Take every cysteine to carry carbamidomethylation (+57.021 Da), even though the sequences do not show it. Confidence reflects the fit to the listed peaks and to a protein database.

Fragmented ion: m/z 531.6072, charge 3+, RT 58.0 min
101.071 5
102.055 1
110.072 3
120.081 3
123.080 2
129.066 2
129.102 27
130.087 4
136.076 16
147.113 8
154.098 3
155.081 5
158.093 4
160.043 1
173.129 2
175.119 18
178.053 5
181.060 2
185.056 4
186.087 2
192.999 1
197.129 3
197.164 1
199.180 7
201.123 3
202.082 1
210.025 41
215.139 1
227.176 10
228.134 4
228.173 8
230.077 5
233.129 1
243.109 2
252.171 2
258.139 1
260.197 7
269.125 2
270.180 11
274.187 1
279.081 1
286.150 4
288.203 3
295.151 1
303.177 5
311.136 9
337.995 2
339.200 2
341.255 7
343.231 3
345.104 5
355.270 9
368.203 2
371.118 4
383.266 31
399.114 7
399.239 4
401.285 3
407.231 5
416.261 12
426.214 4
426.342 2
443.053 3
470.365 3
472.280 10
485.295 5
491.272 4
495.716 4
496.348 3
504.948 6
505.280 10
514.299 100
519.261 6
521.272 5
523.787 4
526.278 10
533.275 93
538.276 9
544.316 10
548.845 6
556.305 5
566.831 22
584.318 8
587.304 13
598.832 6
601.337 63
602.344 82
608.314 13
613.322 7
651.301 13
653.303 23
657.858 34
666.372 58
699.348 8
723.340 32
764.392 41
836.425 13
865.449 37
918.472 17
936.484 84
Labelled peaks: 101.07 is imm(Q), 136.08 is imm(Y), 158.09 is y1-NH3, 175.12 is y1, 202.08 is a2, 230.08 is b2, 286.15 is y2-NH3, 303.18 is y2, 345.10 is b3, 399.11 is b4-NH3, 399.24 is y3-NH3, 416.26 is y3, 523.79 is y9-H2O++, 544.32 is y4, 584.32 is y5-NH3, 601.34 is y5, 764.39 is y6, 865.45 is y7, 918.47 is y8-H2O, 936.48 is y8
Ranking:
- DNDALKATYGQLQR, probability 0.99
Error: +2.7 ppm
Protein's organism: Chlamydomonas reinhardtii
Residues whose order the peaks leave open: D1-N2, A4-K6

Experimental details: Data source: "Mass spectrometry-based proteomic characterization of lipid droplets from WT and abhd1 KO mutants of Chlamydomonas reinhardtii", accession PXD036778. Source organism: Chlamydomonas reinhardtii. Recorded for this sample: material: isolated lipid droplets; treatment: nitrogen starvation; genotype: wild type. Protease: trypsin. Run on Q Exactive HF.